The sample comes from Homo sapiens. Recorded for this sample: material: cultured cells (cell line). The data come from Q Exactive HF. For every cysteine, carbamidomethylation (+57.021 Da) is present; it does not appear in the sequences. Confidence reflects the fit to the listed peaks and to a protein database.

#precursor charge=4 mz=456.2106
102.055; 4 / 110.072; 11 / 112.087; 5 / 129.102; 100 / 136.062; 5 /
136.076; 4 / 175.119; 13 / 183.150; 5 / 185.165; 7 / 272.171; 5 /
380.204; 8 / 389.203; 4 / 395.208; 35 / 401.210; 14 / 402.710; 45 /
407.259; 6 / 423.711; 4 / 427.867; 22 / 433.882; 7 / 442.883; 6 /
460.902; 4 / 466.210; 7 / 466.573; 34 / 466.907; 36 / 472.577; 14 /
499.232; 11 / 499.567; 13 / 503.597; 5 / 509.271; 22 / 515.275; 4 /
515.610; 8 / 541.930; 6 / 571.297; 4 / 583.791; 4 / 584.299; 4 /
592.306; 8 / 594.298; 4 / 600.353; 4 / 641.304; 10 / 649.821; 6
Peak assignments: -
Likeliest peptide: unidentified